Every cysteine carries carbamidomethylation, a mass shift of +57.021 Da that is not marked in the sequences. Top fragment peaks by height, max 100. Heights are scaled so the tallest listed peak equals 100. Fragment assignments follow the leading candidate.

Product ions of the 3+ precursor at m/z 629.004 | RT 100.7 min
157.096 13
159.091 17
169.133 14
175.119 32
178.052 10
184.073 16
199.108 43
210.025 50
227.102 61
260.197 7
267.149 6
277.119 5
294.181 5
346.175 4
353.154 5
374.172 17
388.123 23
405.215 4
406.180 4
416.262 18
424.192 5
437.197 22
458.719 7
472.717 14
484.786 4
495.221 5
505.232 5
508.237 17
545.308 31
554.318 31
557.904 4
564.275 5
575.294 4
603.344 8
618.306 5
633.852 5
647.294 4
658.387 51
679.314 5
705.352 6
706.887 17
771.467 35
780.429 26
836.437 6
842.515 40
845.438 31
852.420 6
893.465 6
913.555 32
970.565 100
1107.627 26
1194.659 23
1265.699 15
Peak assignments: a2 (169.133), y1 (175.119), PE-CO internal (199.108), PE internal (227.102), EF internal (277.119), ASHG internal (353.154), PEF internal (374.172), y3 (416.262), EFFA internal (495.221), y4 (545.308), y10(2+) (554.318), y5 (658.387), PEFFAS internal (679.314), y13(2+) (706.887), y6 (771.467), y14(2+) (780.429), y15-NH3(2+) (836.437), y7 (842.515), y16(2+) (893.465), y8 (913.555), y9 (970.565), y10 (1107.627), y11 (1194.659), y12 (1265.699)
Best match: VPEFFASHGAALLEQIR 99%
PTMs: none
Calculated mass: 1883.9894 Da
Share of listed intensity explained: 68%
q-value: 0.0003
Source protein: Apolipoprotein B-100 (LOC106571178, A0A1S3M854)
Position in protein: 3115-3131
Neutral mass: 1883.990 Da
Order not shown by the fragments: P2-E3, Q15-I16

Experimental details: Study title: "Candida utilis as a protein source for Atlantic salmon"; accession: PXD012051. This one is from Salmo salar. Recorded for this sample: material: blood plasma. Cleavage enzyme: trypsin. Recorded on Q Exactive.